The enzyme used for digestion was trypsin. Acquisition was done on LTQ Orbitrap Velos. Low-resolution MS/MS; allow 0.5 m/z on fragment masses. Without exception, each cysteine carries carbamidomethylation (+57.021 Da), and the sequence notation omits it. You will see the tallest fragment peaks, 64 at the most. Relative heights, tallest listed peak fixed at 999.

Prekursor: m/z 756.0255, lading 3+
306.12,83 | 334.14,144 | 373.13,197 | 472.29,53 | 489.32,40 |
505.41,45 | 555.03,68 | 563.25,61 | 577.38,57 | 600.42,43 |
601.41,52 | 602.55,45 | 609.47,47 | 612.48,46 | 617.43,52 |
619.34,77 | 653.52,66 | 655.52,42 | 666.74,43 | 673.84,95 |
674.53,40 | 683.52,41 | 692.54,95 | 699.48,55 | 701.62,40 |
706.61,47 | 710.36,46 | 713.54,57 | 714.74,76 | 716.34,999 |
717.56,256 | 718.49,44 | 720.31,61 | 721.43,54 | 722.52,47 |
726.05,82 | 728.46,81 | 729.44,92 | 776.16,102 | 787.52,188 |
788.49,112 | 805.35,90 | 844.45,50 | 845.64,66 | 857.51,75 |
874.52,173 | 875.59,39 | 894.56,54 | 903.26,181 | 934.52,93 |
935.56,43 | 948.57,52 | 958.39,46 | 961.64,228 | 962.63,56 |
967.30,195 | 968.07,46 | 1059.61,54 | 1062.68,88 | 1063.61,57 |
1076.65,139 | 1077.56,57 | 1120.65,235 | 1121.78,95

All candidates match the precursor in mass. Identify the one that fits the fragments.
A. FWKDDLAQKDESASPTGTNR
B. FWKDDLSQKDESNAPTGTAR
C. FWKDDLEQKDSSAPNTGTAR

The answer is C. Ion types: b and y; matched: 9 for A, 13 for B and 21 for C.

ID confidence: firm
Peaks accounted for: a2 = 306.12, b2 = 334.14, y5 = 505.41, b4 = 577.38, y6-H2O = 601.41, y6 = 619.34, b10 2+ = 653.52, y7 = 716.34, b13 2+ = 776.16, y8 = 787.52, y8 iso1 = 788.49, b6 = 805.35, y16 2+ = 845.64, y9-NH3 = 857.51, y9 = 874.52, y9 iso1 = 875.59, y17 2+ = 903.26, b7 = 934.52, b7 iso1 = 935.56, y10 = 961.64, y10 iso1 = 962.63, y18 2+ = 967.30, b8 = 1062.68, b8 iso1 = 1063.61, y11 = 1076.65, y11 iso1 = 1077.56